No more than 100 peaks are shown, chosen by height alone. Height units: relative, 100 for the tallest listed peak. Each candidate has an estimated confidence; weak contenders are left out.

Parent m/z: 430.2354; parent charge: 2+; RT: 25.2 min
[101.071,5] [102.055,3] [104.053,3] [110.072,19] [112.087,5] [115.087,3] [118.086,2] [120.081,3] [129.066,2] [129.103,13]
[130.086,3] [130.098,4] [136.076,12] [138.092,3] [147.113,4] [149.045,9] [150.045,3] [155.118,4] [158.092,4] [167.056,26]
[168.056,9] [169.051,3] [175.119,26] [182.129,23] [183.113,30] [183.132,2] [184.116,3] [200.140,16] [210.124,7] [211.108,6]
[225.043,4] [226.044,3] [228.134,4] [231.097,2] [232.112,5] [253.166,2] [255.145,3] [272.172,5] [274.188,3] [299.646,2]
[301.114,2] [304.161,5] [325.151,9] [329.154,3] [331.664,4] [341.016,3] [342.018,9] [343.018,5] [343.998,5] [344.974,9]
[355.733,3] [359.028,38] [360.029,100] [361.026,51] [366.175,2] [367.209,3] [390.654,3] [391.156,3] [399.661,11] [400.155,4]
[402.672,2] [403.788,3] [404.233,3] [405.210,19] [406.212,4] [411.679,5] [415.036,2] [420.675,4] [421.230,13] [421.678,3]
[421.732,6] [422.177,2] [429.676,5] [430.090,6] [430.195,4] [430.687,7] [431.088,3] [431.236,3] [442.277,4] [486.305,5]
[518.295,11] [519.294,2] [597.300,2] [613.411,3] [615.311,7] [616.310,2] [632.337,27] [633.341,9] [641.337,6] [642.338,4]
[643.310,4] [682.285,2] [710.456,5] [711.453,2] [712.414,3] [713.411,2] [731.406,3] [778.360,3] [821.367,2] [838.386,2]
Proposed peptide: QVNLTER (secure)
Mods: none
Chemical formula: C35H62N12O13
Calculated monoisotopic mass: 858.4559 Da
Intensity explained: 25%
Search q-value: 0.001
Fragment annotation:
* 101.071 = a1
* 102.055 = immonium E
* 112.087 = immonium R-NH3
* 158.092 = y1-NH3
* 175.119 = y1
* 200.140 = a2
* 210.124 = b2-H2O
* 211.108 = b2-NH3
* 228.134 = b2
* 304.161 = y2
* 325.151 = b3-NH3
* 405.210 = y3
* 406.212 = y3 isotope
* 421.230 = parent-H2O^2+
* 421.732 = parent-H2O^2+ isotope
* 518.295 = y4
* 519.294 = y4 isotope
* 615.311 = y5-NH3
* 616.310 = y5-NH3 isotope
* 632.337 = y5
* 633.341 = y5 isotope
* 731.406 = y6

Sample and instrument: Proteolysis was carried out with trypsin. The instrument was Q Exactive HF, and the fragmentation method was HCD.